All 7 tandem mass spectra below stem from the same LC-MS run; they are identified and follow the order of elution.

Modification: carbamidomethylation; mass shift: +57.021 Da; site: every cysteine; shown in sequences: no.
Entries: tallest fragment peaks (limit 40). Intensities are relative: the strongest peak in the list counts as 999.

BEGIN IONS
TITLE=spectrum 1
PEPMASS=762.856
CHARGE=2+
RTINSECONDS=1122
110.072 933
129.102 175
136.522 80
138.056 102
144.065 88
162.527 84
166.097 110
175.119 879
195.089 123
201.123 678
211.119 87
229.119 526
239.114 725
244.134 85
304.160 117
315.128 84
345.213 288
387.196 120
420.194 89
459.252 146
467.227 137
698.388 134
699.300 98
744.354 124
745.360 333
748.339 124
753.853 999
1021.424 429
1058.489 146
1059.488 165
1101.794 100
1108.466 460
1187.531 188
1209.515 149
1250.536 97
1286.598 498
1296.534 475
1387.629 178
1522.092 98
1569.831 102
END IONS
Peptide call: HTVENGTGPSSAPDR
Confidence: 0.90
Explained intensity: 58%
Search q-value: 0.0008
Organism: Mus musculus
Order not shown by the fragments: H1-T2, N5-A12, P13-D14
Marked peaks:
110.072: imm. H
175.119: y1
201.123: internal TV
211.119: a2
229.119: internal VE
239.114: b2
387.196: y3
467.227: b4
753.853: parent-H2O²⁺
1058.489: y11
1059.488: y11 iso1
1187.531: y12
1286.598: y13

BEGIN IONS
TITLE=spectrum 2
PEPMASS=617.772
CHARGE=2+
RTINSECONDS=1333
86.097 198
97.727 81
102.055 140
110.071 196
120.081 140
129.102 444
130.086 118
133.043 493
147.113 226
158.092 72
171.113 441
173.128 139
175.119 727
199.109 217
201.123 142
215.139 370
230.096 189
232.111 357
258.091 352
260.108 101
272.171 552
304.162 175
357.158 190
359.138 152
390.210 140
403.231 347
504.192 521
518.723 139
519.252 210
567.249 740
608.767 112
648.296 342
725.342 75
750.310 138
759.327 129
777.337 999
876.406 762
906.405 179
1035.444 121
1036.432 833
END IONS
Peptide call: TPCVEEEQSR
Confidence: 0.99
Explained intensity: 65%
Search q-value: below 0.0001
Organism: Mus musculus
Order not shown by the fragments: Q8-S9
Marked peaks:
102.055: imm. E
133.043: imm. C(cam)
158.092: y1-NH3
171.113: a2
175.119: y1
199.109: b2
230.096: internal PC-CO
232.111: internal CV-CO
258.091: internal PC
260.108: internal CV
357.158: internal PCV
359.138: b3
390.210: y3
518.723: y8²⁺
519.252: y4
567.249: y9²⁺
608.767: parent-H2O²⁺
648.296: y5
759.327: y6-H2O
777.337: y6
876.406: y7
1036.432: y8

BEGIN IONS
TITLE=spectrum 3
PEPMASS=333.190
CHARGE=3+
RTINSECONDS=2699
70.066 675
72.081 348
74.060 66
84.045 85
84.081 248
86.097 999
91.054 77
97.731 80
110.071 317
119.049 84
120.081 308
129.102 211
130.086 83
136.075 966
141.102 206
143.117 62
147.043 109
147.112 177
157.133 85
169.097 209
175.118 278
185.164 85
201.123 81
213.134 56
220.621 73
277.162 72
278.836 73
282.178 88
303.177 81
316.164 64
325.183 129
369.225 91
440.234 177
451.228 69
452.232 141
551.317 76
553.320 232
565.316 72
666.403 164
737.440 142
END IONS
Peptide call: YPALLHQR
Confidence: 0.99
Explained intensity: 65%
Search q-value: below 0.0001
Organism: Mus musculus
Order not shown by the fragments: none
Marked peaks:
70.066: imm. P
84.045: imm. Q-NH3
86.097: imm. L/I
110.071: imm. H
136.075: imm. Y
141.102: internal PA-CO
169.097: internal PA
175.118: y1
220.621: y3²⁺
277.162: y4²⁺
278.836: y7³⁺
282.178: internal PAL
303.177: y2
369.225: y6²⁺
440.234: y3
553.320: y4
666.403: y5
737.440: y6

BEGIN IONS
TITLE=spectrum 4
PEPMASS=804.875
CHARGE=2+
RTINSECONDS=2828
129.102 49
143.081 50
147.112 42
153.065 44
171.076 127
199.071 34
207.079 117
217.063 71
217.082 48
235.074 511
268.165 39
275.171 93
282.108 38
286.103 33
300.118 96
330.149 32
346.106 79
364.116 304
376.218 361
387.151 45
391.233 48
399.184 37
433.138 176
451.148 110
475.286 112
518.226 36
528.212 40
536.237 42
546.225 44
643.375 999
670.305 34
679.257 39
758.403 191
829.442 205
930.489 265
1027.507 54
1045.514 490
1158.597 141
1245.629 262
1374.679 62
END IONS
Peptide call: M[Oxidation]SESLDTADPAVTGAK
Confidence: 0.99
Explained intensity: 92%
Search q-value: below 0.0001
Organism: Mus musculus
Order not shown by the fragments: M1-S2, P10-A11, G14-A15
Marked peaks:
129.102: y1-H2O
147.112: y1
171.076: b2-CH4SO
199.071: internal SE-H2O
207.079: a2
217.063: b2-H2O
217.082: internal SE
235.074: b2
268.165: internal PAV
275.171: y3
300.118: b3-CH4SO
346.106: b3-H2O
364.116: b3
376.218: y4
387.151: b4-CH4SO
433.138: b4-H2O
451.148: b4
475.286: y5
546.225: b5-H2O
643.375: y7
679.257: b6
758.403: y8
829.442: y9
930.489: y10
1027.507: y11-H2O
1045.514: y11
1158.597: y12
1245.629: y13
1374.679: y14

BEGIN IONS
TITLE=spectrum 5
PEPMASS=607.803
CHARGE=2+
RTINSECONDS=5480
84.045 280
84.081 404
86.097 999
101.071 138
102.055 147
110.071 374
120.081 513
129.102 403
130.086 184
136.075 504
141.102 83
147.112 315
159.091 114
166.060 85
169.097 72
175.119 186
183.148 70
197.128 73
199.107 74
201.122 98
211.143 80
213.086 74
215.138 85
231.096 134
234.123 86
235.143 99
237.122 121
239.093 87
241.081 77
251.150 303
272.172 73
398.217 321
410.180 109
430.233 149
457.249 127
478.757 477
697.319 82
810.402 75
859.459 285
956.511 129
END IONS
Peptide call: EEPPEMELLK
Confidence: 0.90
Explained intensity: 50%
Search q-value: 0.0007
Organism: Mus musculus
Order not shown by the fragments: P4-L9
Marked peaks:
84.045: imm. E-H2O
84.081: imm. K-NH3
86.097: imm. L/I
102.055: a1
129.102: y1-H2O
130.086: y1-NH3
147.112: y1
231.096: a2
241.081: b2-H2O
430.233: y7²⁺
478.757: y8²⁺
697.319: internal PPEMEL
859.459: y7
956.511: y8

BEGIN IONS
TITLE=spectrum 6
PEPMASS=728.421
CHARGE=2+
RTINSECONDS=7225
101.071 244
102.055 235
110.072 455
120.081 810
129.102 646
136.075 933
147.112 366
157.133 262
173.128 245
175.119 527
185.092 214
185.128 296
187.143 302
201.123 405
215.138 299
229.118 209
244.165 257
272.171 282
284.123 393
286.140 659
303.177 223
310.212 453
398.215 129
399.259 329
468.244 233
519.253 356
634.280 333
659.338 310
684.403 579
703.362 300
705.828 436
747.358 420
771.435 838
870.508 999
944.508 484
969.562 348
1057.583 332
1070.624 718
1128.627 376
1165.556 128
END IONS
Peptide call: ITIAILQLQEEGK
Confidence: 0.90
Explained intensity: 27%
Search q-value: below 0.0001
Order not shown by the fragments: I1-T2, L6-Q7, L8-G12
Marked peaks:
101.071: imm. Q
102.055: imm. E
129.102: y1-H2O
147.112: y1
187.143: a2
215.138: b2
310.212: b3-H2O
399.259: b4
703.362: y6
944.508: y8
1057.583: y9
1128.627: y10
Likely interfering peptide: GDIVTVVSPALLDR, 2+, precursor 727.91. Ions: y1 175.119, b3 286.140, y6 684.403, y7 771.435, y8 870.508, y10 1070.624

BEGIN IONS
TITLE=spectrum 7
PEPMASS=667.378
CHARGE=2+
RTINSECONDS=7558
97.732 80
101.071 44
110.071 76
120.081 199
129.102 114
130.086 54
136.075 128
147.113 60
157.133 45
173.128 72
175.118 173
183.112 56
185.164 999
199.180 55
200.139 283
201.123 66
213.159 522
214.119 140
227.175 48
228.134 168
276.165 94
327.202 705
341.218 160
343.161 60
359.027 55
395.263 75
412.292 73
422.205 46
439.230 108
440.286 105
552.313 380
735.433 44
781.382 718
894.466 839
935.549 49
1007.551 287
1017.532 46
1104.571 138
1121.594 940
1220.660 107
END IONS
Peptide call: IVNLLNDLYTR
Confidence: 0.99
Explained intensity: 86%
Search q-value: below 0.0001
Organism: Mus musculus
Order not shown by the fragments: N6-D7
Marked peaks:
136.075: imm. Y
175.118: y1
185.164: a2
199.180: internal LL-CO
200.139: internal NL-CO
213.159: b2
214.119: internal VN
227.175: internal LL
228.134: internal NL
276.165: y2
327.202: b3
341.218: internal NLL
343.161: internal LND
412.292: a4
422.205: y3-NH3
439.230: y3
440.286: b4
552.313: y4
781.382: y6
894.466: y7
1007.551: y8
1104.571: y9-NH3
1121.594: y9
1220.660: y10

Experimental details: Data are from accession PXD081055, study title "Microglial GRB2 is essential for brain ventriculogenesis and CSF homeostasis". The sample was obtained from Mus musculus. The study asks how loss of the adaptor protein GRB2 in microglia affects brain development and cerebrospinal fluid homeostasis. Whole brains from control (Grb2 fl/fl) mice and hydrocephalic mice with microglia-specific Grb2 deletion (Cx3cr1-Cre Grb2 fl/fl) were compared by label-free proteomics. Sample details: material: whole brain; genotype: microglia-specific Grb2 knockout (Cx3cr1-Cre Grb2 fl/fl); health: hydrocephalus. Enzymatic digestion was performed using trypsin. Data were collected with HCD fragmentation on Q Exactive Plus.